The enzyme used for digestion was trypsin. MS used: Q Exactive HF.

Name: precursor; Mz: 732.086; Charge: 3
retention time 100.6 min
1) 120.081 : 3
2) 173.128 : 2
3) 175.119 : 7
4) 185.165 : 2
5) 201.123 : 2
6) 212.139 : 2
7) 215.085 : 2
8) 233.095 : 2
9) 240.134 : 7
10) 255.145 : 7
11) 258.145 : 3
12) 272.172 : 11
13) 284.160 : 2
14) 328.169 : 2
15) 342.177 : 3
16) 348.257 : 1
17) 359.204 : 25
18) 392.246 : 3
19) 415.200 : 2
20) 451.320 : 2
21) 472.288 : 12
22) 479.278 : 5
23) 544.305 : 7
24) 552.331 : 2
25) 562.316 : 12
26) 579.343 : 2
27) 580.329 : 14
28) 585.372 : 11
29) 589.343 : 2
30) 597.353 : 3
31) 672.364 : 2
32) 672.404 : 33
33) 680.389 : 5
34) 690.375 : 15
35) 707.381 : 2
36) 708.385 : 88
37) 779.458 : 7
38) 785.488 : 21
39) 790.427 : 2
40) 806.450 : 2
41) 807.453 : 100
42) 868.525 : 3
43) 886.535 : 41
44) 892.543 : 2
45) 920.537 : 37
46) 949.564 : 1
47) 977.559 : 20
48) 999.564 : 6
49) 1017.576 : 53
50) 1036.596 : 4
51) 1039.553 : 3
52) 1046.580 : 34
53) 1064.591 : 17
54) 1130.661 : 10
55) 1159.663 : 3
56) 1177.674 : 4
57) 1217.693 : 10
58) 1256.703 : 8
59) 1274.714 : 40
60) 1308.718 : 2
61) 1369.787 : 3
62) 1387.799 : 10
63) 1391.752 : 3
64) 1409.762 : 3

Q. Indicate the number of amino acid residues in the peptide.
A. 18 residues in total.

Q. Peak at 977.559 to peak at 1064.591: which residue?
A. Observed 87.032, residue mass 87.032, matched to serine (S).

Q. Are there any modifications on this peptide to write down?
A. Yes. Modification list: a TMTpro tag on the N-terminus.

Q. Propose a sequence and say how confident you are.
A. [TMTpro]-SSTQVIGSLMTLSILSPR
Match confidence: secure, 99%

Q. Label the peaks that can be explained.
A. 175.119 [y1 +R], 272.172 [y2 +P], 359.204 [y3 +S], 472.288 [y4 +L], 585.372 [y5 +I], 672.404 [y6 +S], 785.488 [y7 +L], 886.535 [y8 +T], 1017.576 [y9 +M], 1130.661 [y10 +L], 1217.693 [y11 +S], 1274.714 [y12 +G], 1387.799 [y13 +I], 392.246 [b1 +[TMTpro]-S], 479.278 [b2 +S], 580.329 [b3 +T], 708.385 [b4 +Q], 807.453 [b5 +V], 920.537 [b6 +I], 977.559 [b7 +G], 1064.591 [b8 +S], 1177.674 [b9 +L], 1308.718 [b10 +M], 1409.762 [b11 +T], 255.145 [y2-NH3], 342.177 [y3-NH3], 868.525 [y8-H2O], 999.564 [y9-H2O], 1256.703 [y12-H2O], 1369.787 [y13-H2O], 562.316 [b3-H2O], 690.375 [b4-H2O], 790.427 [b5-NH3], 1046.580 [b8-H2O], 1159.663 [b9-H2O], 1391.752 [b11-H2O], 552.331 [a3], 680.389 [a4], 779.458 [a5], 892.543 [a6], 949.564 [a7], 1036.596 [a8], 173.128 [int(SL-CO)], 201.123 [int(SL)], 215.085 [int(MT-H2O)], 233.095 [int(MT)], 240.134 [int(IGS-H2O)], 258.145 [int(IGS)]

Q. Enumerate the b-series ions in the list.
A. b1, b2, b3, b4, b5, b6, b7, b8, b9, b10 and b11.

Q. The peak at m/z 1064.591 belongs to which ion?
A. The peak at m/z 1064.591 belongs to b8, i.e. the first 8 residues (SSTQVIGS), charge 1+.

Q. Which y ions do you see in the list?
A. y1, y2, y3, y4, y5, y6, y7, y8, y9, y10, y11, y12 and y13.